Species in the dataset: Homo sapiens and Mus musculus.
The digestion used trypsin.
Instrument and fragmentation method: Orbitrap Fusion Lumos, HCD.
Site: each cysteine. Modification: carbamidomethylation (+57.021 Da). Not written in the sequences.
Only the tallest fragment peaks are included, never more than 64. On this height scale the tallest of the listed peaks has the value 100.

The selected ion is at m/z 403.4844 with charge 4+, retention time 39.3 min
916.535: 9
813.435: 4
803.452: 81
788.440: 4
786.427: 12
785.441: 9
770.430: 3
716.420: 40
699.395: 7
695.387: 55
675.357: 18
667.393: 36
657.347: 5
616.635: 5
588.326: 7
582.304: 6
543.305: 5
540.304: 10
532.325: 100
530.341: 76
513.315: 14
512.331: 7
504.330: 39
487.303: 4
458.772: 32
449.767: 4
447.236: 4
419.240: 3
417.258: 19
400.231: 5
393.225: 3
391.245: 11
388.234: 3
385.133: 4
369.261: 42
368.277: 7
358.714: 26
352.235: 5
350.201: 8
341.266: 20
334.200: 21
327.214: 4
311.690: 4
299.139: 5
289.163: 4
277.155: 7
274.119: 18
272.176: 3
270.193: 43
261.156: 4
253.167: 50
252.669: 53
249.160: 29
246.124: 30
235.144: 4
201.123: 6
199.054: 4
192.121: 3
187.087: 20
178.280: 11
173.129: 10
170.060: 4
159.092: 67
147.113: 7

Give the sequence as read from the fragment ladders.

Precursor m/z 403.4844, charge 4+, neutral mass 1609.908 Da.

y series (read from the C-terminus; start 19.018, water plus a proton):
y1 147.113: +128.095 = K
y2 261.156: +114.043 = N
y3 417.258: +156.102 = R
y4 530.341: +113.083 = L/I
y5 716.420: +186.079 = W
y6 803.452: +87.032 = S
y7 916.535: +113.083 = L/I
The gap from the last y ion to the whole peptide (MH+) is 694.38, which corresponds to a gap of unknown composition

b ladder from the N-terminus, baseline proton = 1.007:
b2 270.193: +269.186 = a gap, perhaps L/I + R
b3 369.261: +99.068 = V
b4 532.325: +163.064 = Y
b5 695.387: +163.062 = Y

From these steps alone: {269.186}VYYLSWLRNK. Read L as L or I.

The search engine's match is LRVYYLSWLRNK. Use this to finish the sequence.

The gap of 269.186 is LR, calculated 269.185.
Its calculated mass is 1609.909 Da, and the precursor gives 1609.908.

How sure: 0.99
Matched peaks: 147.113 y1, 261.156 y2, 417.258 y3, 530.341 y4, 716.420 y5, 358.714 y5++, 803.452 y6, 916.535 y7, 458.772 y7++, 540.304 y8++, 270.193 b2, 369.261 b3, 532.325 b4, 695.387 b5, 400.231 y3-NH3, 512.331 y4-H2O, 513.315 y4-NH3, 699.395 y5-NH3, 350.201 y5-NH3++, 785.441 y6-H2O, 786.427 y6-NH3, 393.225 y6-H2O++, 449.767 y7-H2O++, 253.167 b2-NH3, 352.235 b3-NH3, 341.266 a3, 504.330 a4, 667.393 a5, 173.129 int LS-CO, 201.123 int LS, 246.124 int SW-CO, 249.160 int YL-CO, 274.119 int SW, 277.155 int YL, 419.240 int RVY, 543.305 int SWLR, 582.304 int RVYY, 159.092 W immonium